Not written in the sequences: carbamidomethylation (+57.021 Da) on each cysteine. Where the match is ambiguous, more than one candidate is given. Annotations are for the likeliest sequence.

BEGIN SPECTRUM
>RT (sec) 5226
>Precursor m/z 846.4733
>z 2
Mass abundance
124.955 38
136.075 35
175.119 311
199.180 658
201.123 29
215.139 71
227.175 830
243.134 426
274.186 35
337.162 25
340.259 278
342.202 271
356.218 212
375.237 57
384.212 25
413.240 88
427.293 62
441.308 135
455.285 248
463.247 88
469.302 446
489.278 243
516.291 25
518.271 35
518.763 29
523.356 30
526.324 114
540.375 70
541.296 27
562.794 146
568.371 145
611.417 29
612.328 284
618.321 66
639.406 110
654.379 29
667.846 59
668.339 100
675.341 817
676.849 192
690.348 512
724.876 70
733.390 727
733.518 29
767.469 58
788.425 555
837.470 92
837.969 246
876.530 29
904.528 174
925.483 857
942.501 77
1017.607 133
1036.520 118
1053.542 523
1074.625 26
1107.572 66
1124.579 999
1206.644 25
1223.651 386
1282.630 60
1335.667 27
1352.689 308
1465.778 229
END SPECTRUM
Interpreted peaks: 175.119 y1, 375.237 b7-H2O^2+, 463.247 y8^2+, 618.321 y5, 654.379 b6, 675.341 y6, 767.469 b7, 788.425 y7, 837.470 prec-H2O^2+, 837.969 prec-NH3^2+, 876.530 a8, 904.528 b8, 925.483 y8, 1017.607 b9, 1074.625 b10
Best hit: KPESIVLHIGTNDLR (0.90)
Formula: C74H126N22O23 | Calculated monoisotopic mass: 1690.9366 Da | Error: -2.7 ppm | Explained intensity: 27% | Bond coverage: 6 of 14 | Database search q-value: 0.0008 | Species: Nematostella vectensis | Precursor neutral mass: 1690.932 Da

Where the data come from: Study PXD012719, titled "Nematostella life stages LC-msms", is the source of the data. Organism(s): Nematostella vectensis. Enzymatic digestion was performed using trypsin. Which instrument and fragmentation? Q Exactive and HCD.